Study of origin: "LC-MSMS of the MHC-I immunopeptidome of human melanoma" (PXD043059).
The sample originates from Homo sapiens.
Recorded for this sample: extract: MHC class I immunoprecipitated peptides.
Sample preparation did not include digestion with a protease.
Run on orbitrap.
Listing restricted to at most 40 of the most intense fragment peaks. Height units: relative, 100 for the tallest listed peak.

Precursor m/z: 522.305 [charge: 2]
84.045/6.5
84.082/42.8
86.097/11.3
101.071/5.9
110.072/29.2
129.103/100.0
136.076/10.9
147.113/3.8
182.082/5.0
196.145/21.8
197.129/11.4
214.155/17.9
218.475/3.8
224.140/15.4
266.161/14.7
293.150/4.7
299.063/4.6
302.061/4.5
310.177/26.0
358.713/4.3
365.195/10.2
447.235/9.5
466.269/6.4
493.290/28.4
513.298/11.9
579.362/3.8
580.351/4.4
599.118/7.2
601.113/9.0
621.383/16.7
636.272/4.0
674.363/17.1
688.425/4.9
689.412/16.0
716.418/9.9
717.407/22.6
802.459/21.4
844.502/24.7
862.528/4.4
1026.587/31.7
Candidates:
1. QLKGGIHKY - 0.99
PTMs: none
Theoretical neutral mass: 1042.5924 Da
Bonds covered: 5 of 8
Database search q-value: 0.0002
Protein's organism: Homo sapiens
Observed mass: 1042.595 Da
Annotation:
84.08,imm(K-NH3)
110.07,imm(H)
310.18,y2
717.41,b7-NH3
802.46,y7
214.16,a2
674.36,y6
224.14,b2-H2O
266.16,HK internal
513.30,parent-H2O^2+
86.10,imm(L/I)
136.08,imm(Y)
365.20,GGIH internal
716.42,b7-H2O
447.24,y3
84.05,imm(Q-NH3)
101.07,a1
182.08,y1
293.15,y2-NH3
862.53,b8
580.35,b6-NH3
358.71,b7-H2O^2+
579.36,b6-H2O